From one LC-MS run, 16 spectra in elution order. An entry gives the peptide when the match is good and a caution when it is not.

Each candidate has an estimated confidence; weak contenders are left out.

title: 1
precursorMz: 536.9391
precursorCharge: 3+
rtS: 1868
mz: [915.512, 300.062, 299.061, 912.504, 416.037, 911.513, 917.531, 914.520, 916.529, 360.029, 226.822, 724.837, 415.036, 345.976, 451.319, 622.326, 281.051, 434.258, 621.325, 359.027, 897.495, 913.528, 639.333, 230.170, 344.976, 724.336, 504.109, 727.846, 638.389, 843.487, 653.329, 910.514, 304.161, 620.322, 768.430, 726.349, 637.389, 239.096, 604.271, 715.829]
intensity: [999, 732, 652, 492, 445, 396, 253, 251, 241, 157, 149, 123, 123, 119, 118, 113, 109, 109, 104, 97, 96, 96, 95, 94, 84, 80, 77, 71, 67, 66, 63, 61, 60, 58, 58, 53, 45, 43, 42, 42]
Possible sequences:
* (+304.21)-TRWQEGNEER (60%)
Neutral mass: 1607.795 Da
Ions assigned: 653.329 [b8++], 304.161 [y2], 604.271 [y5]

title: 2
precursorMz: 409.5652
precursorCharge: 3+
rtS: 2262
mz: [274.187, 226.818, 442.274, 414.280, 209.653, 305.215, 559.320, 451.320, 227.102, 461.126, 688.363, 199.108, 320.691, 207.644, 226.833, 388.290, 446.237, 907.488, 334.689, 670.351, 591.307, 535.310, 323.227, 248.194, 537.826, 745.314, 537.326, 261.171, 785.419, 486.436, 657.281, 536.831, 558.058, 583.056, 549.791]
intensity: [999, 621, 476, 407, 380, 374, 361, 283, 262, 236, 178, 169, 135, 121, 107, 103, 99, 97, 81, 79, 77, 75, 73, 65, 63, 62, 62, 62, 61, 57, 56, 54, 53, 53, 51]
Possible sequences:
* (+304.21)-HPEIGDVR (99%)
PTMs: a TMTpro tag on the N-terminus
Neutral mass: 1225.674 Da
Ions assigned: 274.187 [y2], 442.274 [b1], 414.280 [a1], 305.215 [tag ion], 559.320 [y5], 227.102 [int PE], 688.363 [y6], 199.108 [int PE-CO], 446.237 [y4], 334.689 [b3++], 670.351 [y6-H2O], 785.419 [y7]

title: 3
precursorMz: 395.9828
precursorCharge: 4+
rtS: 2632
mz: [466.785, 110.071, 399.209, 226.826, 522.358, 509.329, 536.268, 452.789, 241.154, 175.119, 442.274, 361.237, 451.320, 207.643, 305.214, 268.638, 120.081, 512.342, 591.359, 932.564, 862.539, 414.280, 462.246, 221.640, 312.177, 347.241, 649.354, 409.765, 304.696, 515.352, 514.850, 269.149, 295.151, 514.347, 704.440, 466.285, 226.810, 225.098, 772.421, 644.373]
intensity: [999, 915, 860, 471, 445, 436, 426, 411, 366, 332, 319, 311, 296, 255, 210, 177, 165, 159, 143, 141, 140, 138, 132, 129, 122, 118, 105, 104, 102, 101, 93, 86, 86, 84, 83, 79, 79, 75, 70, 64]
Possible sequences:
* (+304.21)-RFLPNLHSHR (99%)
PTMs: a TMTpro tag on the N-terminus
Neutral mass: 1579.902 Da
Ions assigned: 466.785 [b5++], 110.071 [H immonium], 399.209 [y3], 536.268 [y4], 175.119 [y1], 361.237 [b3++], 305.214 [tag ion], 268.638 [y4++], 120.081 [F immonium], 591.359 [b2-NH3], 932.564 [b5], 462.246 [int PNLH], 312.177 [y2], 649.354 [y5], 409.765 [b4++], 304.696 [b2++], 295.151 [y2-NH3], 704.440 [b3-NH3], 225.098 [int HS]

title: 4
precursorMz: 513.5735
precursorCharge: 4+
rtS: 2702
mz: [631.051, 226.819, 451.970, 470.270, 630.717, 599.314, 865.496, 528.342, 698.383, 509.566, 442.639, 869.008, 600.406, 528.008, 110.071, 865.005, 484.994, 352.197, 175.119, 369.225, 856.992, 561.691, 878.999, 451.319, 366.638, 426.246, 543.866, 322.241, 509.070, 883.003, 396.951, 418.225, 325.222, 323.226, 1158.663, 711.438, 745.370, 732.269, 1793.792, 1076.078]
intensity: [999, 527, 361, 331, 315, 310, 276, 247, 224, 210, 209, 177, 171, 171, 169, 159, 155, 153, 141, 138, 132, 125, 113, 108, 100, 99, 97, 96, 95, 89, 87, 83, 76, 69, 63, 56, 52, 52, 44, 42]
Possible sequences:
* (+304.21)-K(+304.21)RPLLHVETPPR (99%)
PTMs: a TMTpro tag on the N-terminus and a TMTpro tag on K1
Neutral mass: 2050.265 Da
Ions assigned: 451.970 [b6+++], 470.270 [y4], 599.314 [y5], 528.342 [b8+++ isotope], 698.383 [y6], 600.406 [b5-NH3++], 528.008 [b8+++], 110.071 [H immonium], 484.994 [b7+++], 352.197 [y3-NH3], 175.119 [y1], 369.225 [y3], 561.691 [b9+++], 543.866 [b4-NH3++], 509.070 [parent-H2O++++], 418.225 [y7++], 1158.663 [y10]

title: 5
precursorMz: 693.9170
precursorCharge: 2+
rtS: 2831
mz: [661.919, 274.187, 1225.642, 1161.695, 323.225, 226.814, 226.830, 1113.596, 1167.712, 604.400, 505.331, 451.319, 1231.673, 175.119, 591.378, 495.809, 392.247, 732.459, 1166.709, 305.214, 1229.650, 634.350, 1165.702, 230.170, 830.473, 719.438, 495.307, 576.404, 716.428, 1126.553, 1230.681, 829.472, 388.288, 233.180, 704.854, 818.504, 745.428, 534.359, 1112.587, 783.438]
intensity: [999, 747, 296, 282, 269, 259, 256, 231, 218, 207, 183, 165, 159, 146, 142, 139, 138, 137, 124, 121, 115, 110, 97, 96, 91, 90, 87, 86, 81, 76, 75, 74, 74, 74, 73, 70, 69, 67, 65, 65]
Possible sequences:
* (+304.21)-SLVQGM(+15.99)K(+304.21) (90%)
PTMs: a TMTpro tag on the N-terminus, oxidation on M6 and a TMTpro tag on K7
Neutral mass: 1385.819 Da
Ions assigned: 661.919 [parent-CH4SO++], 604.400 [b3], 505.331 [b2], 451.319 [y1], 591.378 [y3-CH4SO], 392.247 [b1], 732.459 [b4], 305.214 [tag ion], 719.438 [y4-CH4SO], 576.404 [a3], 818.504 [y5-CH4SO], 534.359 [y2-CH4SO], 783.438 [y4]

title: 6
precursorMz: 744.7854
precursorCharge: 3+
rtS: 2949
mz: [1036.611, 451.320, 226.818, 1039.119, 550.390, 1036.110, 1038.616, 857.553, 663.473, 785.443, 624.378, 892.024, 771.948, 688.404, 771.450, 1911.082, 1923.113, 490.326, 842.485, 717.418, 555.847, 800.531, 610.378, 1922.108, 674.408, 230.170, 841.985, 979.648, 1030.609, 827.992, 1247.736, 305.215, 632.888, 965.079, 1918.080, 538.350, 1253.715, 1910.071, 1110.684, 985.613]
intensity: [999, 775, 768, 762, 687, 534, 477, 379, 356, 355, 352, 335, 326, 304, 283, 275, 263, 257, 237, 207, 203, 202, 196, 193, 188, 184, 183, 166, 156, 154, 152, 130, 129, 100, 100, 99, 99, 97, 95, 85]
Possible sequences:
* (+304.21)-K(+304.21)LEMHQGHLVK(+304.21) (99%)
PTMs: a TMTpro tag on the N-terminus, a TMTpro tag on K1 and a TMTpro tag on K11
Neutral mass: 2231.334 Da
Ions assigned: 451.320 [y1], 550.390 [y2], 857.553 [y5], 663.473 [y3], 785.443 [b8++], 624.378 [b5++], 688.404 [b6++], 490.326 [b3++], 842.485 [b9++ isotope], 555.847 [b4++], 800.531 [y4], 841.985 [b9++], 979.648 [b3], 1247.736 [b5], 305.215 [tag ion], 1253.715 [y8], 1110.684 [b4], 985.613 [y6]

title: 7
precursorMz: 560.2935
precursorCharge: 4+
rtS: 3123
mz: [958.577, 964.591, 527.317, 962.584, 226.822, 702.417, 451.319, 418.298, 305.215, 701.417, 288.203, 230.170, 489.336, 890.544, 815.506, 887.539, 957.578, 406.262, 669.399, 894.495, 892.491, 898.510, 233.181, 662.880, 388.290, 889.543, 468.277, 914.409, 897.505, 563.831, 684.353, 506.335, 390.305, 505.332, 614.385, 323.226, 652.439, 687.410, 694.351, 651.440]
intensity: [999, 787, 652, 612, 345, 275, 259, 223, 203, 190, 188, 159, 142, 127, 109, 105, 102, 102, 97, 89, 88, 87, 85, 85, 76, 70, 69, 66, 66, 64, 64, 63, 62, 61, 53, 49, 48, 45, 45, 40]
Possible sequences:
* (+304.21)-TYDDDPTK(+304.21)YQDLR (90%)
PTMs: a TMTpro tag on the N-terminus and a TMTpro tag on K8
Neutral mass: 2237.145 Da
Ions assigned: 305.215 [tag ion], 288.203 [y2], 406.262 [b1], 662.880 [y8++], 914.409 [b5], 563.831 [y6++], 684.353 [b3], 694.351 [y5]

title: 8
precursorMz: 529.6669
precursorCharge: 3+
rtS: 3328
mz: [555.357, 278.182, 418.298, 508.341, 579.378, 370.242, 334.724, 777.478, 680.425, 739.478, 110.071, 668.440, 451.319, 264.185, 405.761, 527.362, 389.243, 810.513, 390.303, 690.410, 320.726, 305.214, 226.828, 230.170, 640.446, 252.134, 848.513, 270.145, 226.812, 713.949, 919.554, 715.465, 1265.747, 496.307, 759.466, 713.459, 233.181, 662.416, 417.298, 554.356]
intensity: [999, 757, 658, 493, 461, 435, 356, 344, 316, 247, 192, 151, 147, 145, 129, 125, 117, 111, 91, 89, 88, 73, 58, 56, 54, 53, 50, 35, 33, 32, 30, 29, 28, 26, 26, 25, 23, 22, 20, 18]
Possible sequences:
* (+304.21)-LHIAAPTAGK(+304.21) (99%)
PTMs: a TMTpro tag on the N-terminus and a TMTpro tag on K10
Neutral mass: 1585.979 Da
Ions assigned: 555.357 [b2], 278.182 [b2++], 418.298 [b1], 508.341 [y2], 579.378 [y3], 370.242 [b4++], 334.724 [b3++], 777.478 [y5], 680.425 [y4], 739.478 [b4], 110.071 [H immonium], 668.440 [b3], 451.319 [y1], 405.761 [b5++], 527.362 [a2], 389.243 [y5++], 810.513 [b5], 390.303 [a1], 305.214 [tag ion], 640.446 [a3], 252.134 [int APT-H2O], 848.513 [y6], 270.145 [int APT], 919.554 [y7], 759.466 [y5-H2O], 662.416 [y4-H2O]

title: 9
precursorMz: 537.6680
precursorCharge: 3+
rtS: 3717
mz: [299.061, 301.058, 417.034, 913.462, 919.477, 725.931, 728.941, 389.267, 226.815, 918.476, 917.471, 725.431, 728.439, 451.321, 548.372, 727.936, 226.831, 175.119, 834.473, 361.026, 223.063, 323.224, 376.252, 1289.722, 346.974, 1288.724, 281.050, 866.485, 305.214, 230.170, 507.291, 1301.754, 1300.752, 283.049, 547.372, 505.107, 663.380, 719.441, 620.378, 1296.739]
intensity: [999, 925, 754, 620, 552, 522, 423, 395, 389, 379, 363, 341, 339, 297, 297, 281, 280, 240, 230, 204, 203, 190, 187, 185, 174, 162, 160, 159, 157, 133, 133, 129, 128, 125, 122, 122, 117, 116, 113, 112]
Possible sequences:
* (+304.21)-AMLVDVAK(+304.21)R (90%)
PTMs: a TMTpro tag on the N-terminus and a TMTpro tag on K8
Neutral mass: 1609.982 Da
Ions assigned: 389.267 [y4++], 175.119 [y1], 834.473 [b5], 376.252 [b1], 305.214 [tag ion], 507.291 [b2], 719.441 [b4], 620.378 [b3]

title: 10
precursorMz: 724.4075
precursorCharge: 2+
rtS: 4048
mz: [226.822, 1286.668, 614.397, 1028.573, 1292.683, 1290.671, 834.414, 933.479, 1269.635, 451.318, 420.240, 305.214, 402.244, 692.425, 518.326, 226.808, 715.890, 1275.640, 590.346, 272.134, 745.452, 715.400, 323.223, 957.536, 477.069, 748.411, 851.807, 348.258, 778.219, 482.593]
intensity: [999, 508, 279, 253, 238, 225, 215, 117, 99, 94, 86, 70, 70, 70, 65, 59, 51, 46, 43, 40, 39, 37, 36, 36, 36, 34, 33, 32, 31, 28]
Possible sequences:
* (+304.21)-DAVEDVILNR (99%)
PTMs: a TMTpro tag on the N-terminus
Neutral mass: 1446.800 Da
Ions assigned: 614.397 [y5], 1028.573 [y9], 834.414 [b5], 933.479 [b6], 420.240 [b1], 305.214 [tag ion], 402.244 [y3], 715.890 [parent-NH3++], 590.346 [b3], 272.134 [y2-NH3], 715.400 [parent-H2O++], 957.536 [y8]

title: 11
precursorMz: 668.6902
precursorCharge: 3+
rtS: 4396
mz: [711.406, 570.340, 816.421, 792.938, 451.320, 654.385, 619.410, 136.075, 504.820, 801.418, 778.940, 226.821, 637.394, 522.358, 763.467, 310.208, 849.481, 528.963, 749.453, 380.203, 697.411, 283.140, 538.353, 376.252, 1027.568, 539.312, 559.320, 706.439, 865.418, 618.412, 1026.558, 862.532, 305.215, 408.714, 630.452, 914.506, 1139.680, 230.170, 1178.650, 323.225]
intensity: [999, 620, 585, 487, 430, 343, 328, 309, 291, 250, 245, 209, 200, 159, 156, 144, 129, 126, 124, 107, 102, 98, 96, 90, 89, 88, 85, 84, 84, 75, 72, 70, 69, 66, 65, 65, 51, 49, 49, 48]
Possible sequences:
* (+304.21)-AYYGGPLIGNALSTM(+15.99)R (90%)
PTMs: a TMTpro tag on the N-terminus and oxidation on M15
Neutral mass: 2003.049 Da
Ions assigned: 816.421 [b5], 136.075 [Y immonium], 801.418 [y8-CH4SO], 376.252 [b1], 1027.568 [b7 isotope], 539.312 [b2], 559.320 [y5-CH4SO], 865.418 [y8], 1026.558 [b7], 305.215 [tag ion], 914.506 [y9-CH4SO], 1178.650 [b9-H2O]
Probable co-eluting peptide: (+304.21)-AK(+304.21)AEMPANYLIVGSPAK(+304.21) (4+), giving 451.320 [y1], 522.358 [y2], 619.410 [y3], 706.439 [y4], 763.467 [y5], 862.532 [y6], 1139.680 [b5]

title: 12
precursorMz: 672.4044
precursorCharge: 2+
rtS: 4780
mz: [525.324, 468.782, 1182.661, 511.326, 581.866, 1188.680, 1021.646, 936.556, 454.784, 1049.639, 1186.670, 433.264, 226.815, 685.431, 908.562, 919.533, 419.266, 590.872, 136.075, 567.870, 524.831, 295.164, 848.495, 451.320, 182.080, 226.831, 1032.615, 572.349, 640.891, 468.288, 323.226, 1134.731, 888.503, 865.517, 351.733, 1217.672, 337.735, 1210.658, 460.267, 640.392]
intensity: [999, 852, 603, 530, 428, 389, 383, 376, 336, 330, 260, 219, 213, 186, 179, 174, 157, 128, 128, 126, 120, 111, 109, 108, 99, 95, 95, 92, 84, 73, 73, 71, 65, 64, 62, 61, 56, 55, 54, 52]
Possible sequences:
* (+304.21)-RQLYALLY (95%)
PTMs: a TMTpro tag on the N-terminus
Neutral mass: 1342.794 Da
Ions assigned: 525.324 [b6++], 468.782 [b5++], 581.866 [b7++], 1021.646 [a6], 936.556 [b5], 1049.639 [b6], 433.264 [b4++], 685.431 [b3-NH3], 908.562 [a5], 919.533 [b5-NH3], 136.075 [Y immonium], 295.164 [y2], 848.495 [b4-NH3], 182.080 [y1], 1032.615 [b6-NH3], 572.349 [b2-NH3], 865.517 [b4], 460.267 [b5-NH3++]

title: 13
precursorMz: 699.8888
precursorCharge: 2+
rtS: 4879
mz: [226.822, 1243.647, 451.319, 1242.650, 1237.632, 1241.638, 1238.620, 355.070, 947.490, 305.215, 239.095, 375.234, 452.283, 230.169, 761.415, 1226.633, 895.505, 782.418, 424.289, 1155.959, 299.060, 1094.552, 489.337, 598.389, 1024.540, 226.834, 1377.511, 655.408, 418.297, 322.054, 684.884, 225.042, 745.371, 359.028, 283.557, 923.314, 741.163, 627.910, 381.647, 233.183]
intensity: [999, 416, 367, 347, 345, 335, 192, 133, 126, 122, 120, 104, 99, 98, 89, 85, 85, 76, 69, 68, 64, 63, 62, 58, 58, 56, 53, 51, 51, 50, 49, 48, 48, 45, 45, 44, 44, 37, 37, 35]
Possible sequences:
* (+304.21)-FWSGIELSR (90%)
PTMs: a TMTpro tag on the N-terminus
Neutral mass: 1397.763 Da
Ions assigned: 947.490 [y8], 305.215 [tag ion], 375.234 [y3], 452.283 [b1], 761.415 [y7], 895.505 [b5], 782.418 [b4], 424.289 [a1], 1024.540 [b6]

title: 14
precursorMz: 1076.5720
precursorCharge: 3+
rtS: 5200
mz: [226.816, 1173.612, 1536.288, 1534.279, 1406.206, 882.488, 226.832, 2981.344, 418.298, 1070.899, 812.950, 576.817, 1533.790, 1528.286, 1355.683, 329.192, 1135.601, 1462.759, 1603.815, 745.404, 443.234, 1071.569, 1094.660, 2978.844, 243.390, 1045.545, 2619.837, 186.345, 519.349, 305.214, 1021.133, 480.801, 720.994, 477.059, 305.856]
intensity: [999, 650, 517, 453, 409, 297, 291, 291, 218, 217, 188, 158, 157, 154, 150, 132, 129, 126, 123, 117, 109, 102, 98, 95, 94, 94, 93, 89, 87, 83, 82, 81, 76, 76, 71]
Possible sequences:
* (+304.21)-ITTFDNRPLYVPNSLFSSISVENPGR (90%)
PTMs: a TMTpro tag on the N-terminus
Neutral mass: 3226.694 Da
Ions assigned: 1173.612 [y21++], 882.488 [b5], 418.298 [b1], 1070.899 [parent-NH3+++], 812.950 [b11++], 576.817 [b7++], 329.192 [y3], 1135.601 [b17++], 1603.815 [y15], 443.234 [y4], 1045.545 [y10], 519.349 [b2], 305.214 [tag ion]

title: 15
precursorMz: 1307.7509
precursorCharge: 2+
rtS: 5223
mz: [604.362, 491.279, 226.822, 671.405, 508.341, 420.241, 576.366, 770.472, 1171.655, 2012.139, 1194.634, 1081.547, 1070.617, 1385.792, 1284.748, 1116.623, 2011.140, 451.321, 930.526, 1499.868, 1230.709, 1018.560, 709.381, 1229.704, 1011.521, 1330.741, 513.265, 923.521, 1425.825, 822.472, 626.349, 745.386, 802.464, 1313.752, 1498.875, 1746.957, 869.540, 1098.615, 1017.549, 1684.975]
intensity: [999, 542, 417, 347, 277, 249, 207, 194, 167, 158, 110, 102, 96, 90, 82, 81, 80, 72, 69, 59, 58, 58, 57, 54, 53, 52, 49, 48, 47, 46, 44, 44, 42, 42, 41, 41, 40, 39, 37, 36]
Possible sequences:
* (+304.21)-DAIPTQSVLTITSNVVYGK(+304.21) (99%)
PTMs: a TMTpro tag on the N-terminus and a TMTpro tag on K19
Neutral mass: 2613.487 Da
Ions assigned: 604.362 [b3], 491.279 [b2], 671.405 [y3], 508.341 [y2], 420.241 [b1], 576.366 [a3], 770.472 [y4], 1171.655 [y8], 2012.139 [y16 isotope], 1070.617 [y7], 1385.792 [y10], 1284.748 [y9], 1116.623 [b8], 2011.140 [y16], 451.321 [y1], 930.526 [b6], 1499.868 [y11 isotope], 1230.709 [b9 isotope], 1229.704 [b9], 1330.741 [b10], 513.265 [int PTQSV], 1425.825 [b11-H2O], 626.349 [int PTQSVL], 802.464 [b5], 1498.875 [y11], 869.540 [y5], 1098.615 [b8-H2O], 1017.549 [b7], 1684.975 [y13]

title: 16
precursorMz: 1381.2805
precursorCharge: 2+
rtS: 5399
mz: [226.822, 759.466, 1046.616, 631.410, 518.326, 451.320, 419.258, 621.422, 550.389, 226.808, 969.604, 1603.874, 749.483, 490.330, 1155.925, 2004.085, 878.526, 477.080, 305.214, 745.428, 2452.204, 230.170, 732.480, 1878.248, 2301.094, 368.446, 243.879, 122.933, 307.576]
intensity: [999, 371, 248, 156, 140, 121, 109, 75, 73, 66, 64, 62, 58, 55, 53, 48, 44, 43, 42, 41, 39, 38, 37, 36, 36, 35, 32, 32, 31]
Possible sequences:
* (+304.21)-NVLQPIGWDAFGLPAEGAAVK(+304.21) (99%)
PTMs: a TMTpro tag on the N-terminus and a TMTpro tag on K21
Neutral mass: 2760.546 Da
Ions assigned: 759.466 [b4], 1046.616 [y8], 631.410 [b3], 518.326 [b2], 451.320 [y1], 419.258 [b1], 621.422 [y3], 550.389 [y2], 969.604 [b6], 749.483 [y5], 490.330 [a2], 878.526 [y6], 305.214 [tag ion]

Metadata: The protease here was trypsin. The spectra were recorded on Orbitrap Fusion Lumos.